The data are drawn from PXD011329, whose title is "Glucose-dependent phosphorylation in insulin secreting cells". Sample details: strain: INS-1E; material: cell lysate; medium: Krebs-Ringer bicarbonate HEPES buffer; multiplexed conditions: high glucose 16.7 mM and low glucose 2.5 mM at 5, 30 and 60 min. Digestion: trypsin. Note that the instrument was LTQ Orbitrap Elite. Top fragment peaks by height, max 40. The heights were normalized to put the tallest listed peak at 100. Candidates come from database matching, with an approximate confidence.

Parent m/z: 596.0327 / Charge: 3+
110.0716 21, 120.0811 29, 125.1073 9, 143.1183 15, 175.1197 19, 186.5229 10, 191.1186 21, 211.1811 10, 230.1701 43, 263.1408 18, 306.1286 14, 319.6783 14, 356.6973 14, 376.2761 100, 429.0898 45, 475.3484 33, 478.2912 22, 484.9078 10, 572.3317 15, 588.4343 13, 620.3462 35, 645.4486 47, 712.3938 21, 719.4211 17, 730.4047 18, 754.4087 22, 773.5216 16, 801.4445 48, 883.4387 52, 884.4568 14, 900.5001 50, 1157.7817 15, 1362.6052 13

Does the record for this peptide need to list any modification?
Yes. What should be reported: a TMT 6/10/11-plex tag on the N-terminus and a TMT 6/10/11-plex tag on K13.

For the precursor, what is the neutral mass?
The calculation (m/z − 1.00728) × 3 returns 1785.076 Da.

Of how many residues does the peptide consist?
Residue count: 13.

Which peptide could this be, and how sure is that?
[+229.1629]-NLDASAVIQGLVK[+229.1629] 99%

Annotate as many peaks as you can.
376.2761: y1 | 475.3484: y2 | 572.3317: b3 | 588.4343: y3 | 645.4486: y4 | 712.3938: b5-18 | 730.4047: b5 | 773.5216: y5 | 801.4445: b6 | 900.5001: b7

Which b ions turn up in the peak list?
b3, b5, b6 and b7.

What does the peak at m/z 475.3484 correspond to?
m/z 475.3484, ion y2, the last 2 residues (VK), charge 1+.